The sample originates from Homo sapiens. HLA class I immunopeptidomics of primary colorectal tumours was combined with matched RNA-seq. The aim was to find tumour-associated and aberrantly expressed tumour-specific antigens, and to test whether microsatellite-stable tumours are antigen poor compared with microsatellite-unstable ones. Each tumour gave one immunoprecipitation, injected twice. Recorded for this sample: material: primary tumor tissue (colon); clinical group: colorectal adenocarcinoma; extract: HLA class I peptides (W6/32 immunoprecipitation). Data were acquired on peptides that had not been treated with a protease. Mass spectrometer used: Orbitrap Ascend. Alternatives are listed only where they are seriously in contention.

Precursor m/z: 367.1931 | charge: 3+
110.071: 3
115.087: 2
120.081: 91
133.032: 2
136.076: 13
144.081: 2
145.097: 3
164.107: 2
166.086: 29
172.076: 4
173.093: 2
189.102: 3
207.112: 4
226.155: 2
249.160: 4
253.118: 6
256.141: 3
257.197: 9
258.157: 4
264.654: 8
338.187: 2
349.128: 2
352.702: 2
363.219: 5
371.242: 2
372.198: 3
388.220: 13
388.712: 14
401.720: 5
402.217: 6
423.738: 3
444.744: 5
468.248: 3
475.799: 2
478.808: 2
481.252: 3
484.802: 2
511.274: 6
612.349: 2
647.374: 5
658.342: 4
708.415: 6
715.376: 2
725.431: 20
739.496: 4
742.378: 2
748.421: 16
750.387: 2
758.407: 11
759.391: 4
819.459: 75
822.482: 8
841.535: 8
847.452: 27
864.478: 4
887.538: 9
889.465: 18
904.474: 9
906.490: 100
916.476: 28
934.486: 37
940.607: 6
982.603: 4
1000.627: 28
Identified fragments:
y1 +F	166.086
y2 +S	253.118
b2 +RT	258.157
b3 +N	372.198
b4 2+ +R	264.654
b5 2+ +F	338.187
b6 2+ +T	388.712
b7 +A	847.452
b8 +S	934.486
b4-NH3	511.274
b4-NH3 2+	256.141
b5-NH3	658.342
b6-H2O	758.407
b6-NH3	759.391
b8-H2O	916.476
a7	819.459
a8	906.490
F immonium	120.081
Best match: RTNRFTASF
Assignment confidence: confident, 99%
Next best: -
Mods: none
Formula: C48H74N16O14
Error: +0.4 ppm
Share of listed intensity explained: 64%
Backbone bonds with an ion: 7 of 8
Protein's organism: Homo sapiens